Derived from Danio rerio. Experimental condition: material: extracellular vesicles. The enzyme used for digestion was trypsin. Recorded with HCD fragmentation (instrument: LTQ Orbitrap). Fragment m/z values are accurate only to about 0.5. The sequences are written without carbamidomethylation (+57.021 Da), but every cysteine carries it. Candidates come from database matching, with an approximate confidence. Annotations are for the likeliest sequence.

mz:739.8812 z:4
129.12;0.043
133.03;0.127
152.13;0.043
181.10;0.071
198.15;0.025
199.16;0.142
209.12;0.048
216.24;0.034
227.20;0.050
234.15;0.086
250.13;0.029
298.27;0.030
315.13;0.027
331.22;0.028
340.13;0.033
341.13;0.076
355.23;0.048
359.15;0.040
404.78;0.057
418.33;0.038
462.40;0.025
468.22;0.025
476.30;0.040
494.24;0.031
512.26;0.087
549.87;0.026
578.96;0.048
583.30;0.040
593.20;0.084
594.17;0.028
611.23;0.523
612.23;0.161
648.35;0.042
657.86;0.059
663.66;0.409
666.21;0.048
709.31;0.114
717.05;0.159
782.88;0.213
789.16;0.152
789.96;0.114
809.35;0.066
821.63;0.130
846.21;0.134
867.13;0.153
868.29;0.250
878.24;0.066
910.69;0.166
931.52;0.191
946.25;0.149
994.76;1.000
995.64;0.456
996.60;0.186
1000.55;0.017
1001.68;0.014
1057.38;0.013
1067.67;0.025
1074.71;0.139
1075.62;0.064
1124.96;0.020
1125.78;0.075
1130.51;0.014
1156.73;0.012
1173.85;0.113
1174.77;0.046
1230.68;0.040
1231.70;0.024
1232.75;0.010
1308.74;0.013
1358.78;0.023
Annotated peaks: y2 +SK = 234.15, y4 +AI = 418.33, y6 +TE = 648.35, y10 2+ = 549.87, y12 +PI = 1308.74, y15 2+ +LLR = 846.21, y16 2+ +E = 910.69, y17 2+ +A = 946.25, y18 2+ +P = 994.76, y18 3+ = 663.66, y19 2+ +C = 1074.71, y19 3+ = 717.05, y20 2+ +T = 1124.96, y21 2+ +P = 1173.85, y21 3+ = 782.88, b2 +(ac)-HC = 340.13, b4 +TA = 512.26, b5 +V = 611.23, b7 +PT = 809.35, b18 3+ = 709.31, y1-H2O = 129.12, y2-H2O = 216.24, b4-H2O = 494.24, b5-H2O = 593.20, a1 = 152.13, b5-H2O isotope = 594.17, b5 isotope = 612.23
First choice: (ac)-HCTAVPTCPAELLRPIHEIATEAISK [0.80]